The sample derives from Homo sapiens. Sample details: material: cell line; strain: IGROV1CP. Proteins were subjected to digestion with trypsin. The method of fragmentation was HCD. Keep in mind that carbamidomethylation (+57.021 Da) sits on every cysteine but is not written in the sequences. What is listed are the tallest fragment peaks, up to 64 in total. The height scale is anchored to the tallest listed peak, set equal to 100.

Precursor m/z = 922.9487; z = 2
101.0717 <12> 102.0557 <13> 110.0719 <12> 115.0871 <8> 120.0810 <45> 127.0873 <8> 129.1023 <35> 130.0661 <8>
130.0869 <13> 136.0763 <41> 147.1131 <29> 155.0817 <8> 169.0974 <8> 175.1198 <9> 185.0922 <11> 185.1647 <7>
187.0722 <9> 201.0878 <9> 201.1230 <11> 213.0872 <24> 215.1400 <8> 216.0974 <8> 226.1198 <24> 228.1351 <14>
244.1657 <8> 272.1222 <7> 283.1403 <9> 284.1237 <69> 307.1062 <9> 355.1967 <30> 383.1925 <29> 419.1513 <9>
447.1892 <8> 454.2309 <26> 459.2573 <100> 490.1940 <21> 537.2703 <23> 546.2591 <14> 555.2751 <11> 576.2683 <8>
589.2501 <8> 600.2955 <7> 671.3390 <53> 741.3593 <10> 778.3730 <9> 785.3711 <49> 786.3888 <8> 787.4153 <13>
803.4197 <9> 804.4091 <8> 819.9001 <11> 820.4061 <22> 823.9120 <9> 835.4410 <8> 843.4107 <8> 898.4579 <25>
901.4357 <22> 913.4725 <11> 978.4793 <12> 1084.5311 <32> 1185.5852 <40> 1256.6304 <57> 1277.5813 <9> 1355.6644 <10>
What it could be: {"(carb)-YPDAVATWLNPDPSQK": "99%"}
Modifications: carbamylation on the N-terminus; Calculated mass: 1843.8741 Da; Precursor mass error: +4.8 ppm; Cleavages seen: 11 of 15; Source protein: Osteopontin (SPP1, P10451); Organism: Homo sapiens; Neutral mass: 1843.883 Da; Stretches of unproven order: P2-D3, P11-D12, P13-Q15
Fragment annotation:
101.0717 <12>(imm(Q)) 102.0557 <13>(unknown) 110.0719 <12>(unknown) 115.0871 <8>(unknown) 120.0810 <45>(unknown) 127.0873 <8>(unknown) 129.1023 <35>(y1-H2O) 130.0661 <8>(unknown)
130.0869 <13>(y1-NH3) 136.0763 <41>(imm(Y)) 147.1131 <29>(y1) 155.0817 <8>(unknown) 169.0974 <8>(unknown) 175.1198 <9>(unknown) 185.0922 <11>(internal-PS) 185.1647 <7>(unknown)
187.0722 <9>(internal-DA) 201.0878 <9>(unknown) 201.1230 <11>(unknown) 213.0872 <24>(internal-PD) 215.1400 <8>(unknown) 216.0974 <8>(internal-SQ) 226.1198 <24>(unknown) 228.1351 <14>(internal-LN)
244.1657 <8>(unknown) 272.1222 <7>(unknown) 283.1403 <9>(unknown) 284.1237 <69>(internal-PDA) 307.1062 <9>(unknown) 355.1967 <30>(unknown) 383.1925 <29>(internal-PDAV) 419.1513 <9>(b3)
447.1892 <8>(unknown) 454.2309 <26>(internal-PDAVA) 459.2573 <100>(y4) 490.1940 <21>(b4) 537.2703 <23>(unknown) 546.2591 <14>(unknown) 555.2751 <11>(internal-PDAVAT) 576.2683 <8>(unknown)
589.2501 <8>(b5) 600.2955 <7>(unknown) 671.3390 <53>(y6) 741.3593 <10>(unknown) 778.3730 <9>(unknown) 785.3711 <49>(y7) 786.3888 <8>(unknown) 787.4153 <13>(unknown)
803.4197 <9>(unknown) 804.4091 <8>(unknown) 819.9001 <11>(y15^2) 820.4061 <22>(unknown) 823.9120 <9>(unknown) 835.4410 <8>(unknown) 843.4107 <8>(unknown) 898.4579 <25>(y8)
901.4357 <22>(unknown) 913.4725 <11>(unknown) 978.4793 <12>(unknown) 1084.5311 <32>(y9) 1185.5852 <40>(y10) 1256.6304 <57>(y11) 1277.5813 <9>(unknown) 1355.6644 <10>(unknown)